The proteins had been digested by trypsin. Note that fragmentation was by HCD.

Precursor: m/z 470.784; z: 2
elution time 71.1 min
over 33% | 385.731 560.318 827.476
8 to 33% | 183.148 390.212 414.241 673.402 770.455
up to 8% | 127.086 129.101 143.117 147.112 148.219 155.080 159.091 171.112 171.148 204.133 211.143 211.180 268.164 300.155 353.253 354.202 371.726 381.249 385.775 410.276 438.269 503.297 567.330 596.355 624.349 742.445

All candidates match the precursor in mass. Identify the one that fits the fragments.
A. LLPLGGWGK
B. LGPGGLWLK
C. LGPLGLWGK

Answer: C

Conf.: 99%
Fragment annotation: int(GP-CO) 127.086 | y1-H2O 129.101 | a2 143.117 | y1 147.112 | int(GP) 155.080 | immonium W 159.091 | b2 171.112 | int(PL-CO) 183.148 | y2 204.133 | int(PL) 211.143 | b3 268.164 | a4 353.253 | b4 381.249 | y7²⁺ 385.731 | y3 390.212 | a5 410.276 | y8²⁺ 414.241 | b5 438.269 | y4 503.297 | y5 560.318 | int(PLGLW) 567.330 | int(PLGLWG) 624.349 | y6 673.402 | y7 770.455 | y8 827.476